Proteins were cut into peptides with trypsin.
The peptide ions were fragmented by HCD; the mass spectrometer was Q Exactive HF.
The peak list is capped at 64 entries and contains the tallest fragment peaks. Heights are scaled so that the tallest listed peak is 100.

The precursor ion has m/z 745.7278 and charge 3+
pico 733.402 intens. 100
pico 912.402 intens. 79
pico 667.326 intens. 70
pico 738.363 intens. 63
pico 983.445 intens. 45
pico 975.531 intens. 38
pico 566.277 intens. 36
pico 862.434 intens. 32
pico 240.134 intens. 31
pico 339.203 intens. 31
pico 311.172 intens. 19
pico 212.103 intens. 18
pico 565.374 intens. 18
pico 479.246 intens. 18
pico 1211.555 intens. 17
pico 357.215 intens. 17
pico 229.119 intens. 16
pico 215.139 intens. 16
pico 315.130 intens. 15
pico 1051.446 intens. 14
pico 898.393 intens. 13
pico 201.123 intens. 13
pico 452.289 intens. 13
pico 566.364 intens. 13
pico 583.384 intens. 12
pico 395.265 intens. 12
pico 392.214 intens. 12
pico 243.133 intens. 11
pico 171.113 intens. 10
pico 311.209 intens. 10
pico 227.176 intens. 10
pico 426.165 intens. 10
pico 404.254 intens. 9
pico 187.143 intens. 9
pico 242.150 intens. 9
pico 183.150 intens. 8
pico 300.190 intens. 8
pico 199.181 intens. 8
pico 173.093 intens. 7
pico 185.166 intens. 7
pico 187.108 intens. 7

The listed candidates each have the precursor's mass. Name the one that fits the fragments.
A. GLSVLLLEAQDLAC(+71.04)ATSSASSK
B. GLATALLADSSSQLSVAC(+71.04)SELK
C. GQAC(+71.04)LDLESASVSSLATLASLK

GLSVLLLEAQDLAC(+71.04)ATSSASSK, listed as A.

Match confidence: probable, 90%
Annotated peaks: 171.11 = b2 | 173.09 = AT internal | 187.11 = SV internal | 199.18 = LL-CO internal | 201.12 = LS internal | 215.14 = LE-CO internal | 227.18 = LL internal | 229.12 = DL internal | 240.13 = b3-H2O | 243.13 = LE internal | 300.19 = LSV internal | 315.13 = AQD internal | 339.20 = b4-H2O | 357.22 = b4 | 392.21 = y4 | 452.29 = b5-H2O | 479.25 = y5 | 565.37 = b6-H2O | 566.28 = y6 | 583.38 = b6 | 667.33 = y7 | 738.36 = y8 | 912.40 = y9 | 983.45 = y10 | 1211.56 = y12